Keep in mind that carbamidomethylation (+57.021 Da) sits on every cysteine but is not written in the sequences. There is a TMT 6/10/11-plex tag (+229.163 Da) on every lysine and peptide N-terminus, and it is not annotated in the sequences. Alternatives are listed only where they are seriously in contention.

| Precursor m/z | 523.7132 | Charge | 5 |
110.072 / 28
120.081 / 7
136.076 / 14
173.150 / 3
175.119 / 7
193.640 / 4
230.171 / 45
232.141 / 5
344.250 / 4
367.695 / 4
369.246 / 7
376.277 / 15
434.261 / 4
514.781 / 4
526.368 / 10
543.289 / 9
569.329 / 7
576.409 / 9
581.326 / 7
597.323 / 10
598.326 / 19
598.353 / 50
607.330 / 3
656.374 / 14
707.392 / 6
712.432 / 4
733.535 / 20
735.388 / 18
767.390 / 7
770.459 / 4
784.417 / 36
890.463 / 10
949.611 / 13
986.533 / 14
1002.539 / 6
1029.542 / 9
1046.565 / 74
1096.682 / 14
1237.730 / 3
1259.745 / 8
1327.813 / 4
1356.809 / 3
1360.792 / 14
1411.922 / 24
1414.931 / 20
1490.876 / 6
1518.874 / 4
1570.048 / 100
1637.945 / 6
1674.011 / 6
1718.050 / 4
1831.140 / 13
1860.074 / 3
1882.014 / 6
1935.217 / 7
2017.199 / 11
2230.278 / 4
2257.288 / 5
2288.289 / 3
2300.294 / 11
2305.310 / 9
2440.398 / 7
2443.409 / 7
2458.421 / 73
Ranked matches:
#1 RPDADLKTYFTDKK [0.99]
Modifications: only the fixed ones | Elemental formula: C108[13C]16H200N24[15N]4O32 | Error: -0.2 ppm | Intensity explained: 34% | Backbone bonds with an ion: 10 of 13 | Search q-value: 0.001 | From protein: Calnexin (CANX, P27824) | Position in protein: 221-234 | Taxon: Homo sapiens | Precursor neutral mass: 2613.530 Da | Residues the ladder does not order: P2-D3, A4-D5, T11-D12
Fragment matches: 120.081: immonium F | 136.076: immonium Y | 193.640: b1^2 | 230.171: tag ion | 376.277: y1 | 581.326: b3-NH3 | 598.353: b3 | 733.535: y2 | 767.390: b5-NH3 | 784.417: b5 | 949.611: y4 | 1096.682: y5 | 1237.730: b7-NH3 | 1259.745: y6 | 1360.792: y7 | 1490.876: a9 | 1518.874: b9 | 1718.050: y8 | 1831.140: y9 | 1882.014: b12 | 2017.199: y11

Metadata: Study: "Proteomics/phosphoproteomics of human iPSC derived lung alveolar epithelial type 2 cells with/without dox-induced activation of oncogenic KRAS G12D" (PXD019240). organism=Homo sapiens. Digestion: trypsin. Measured on Q Exactive HF-X. The peak lists were processed by MaxQuant, which moves fragments of known charge to their 1+ m/z.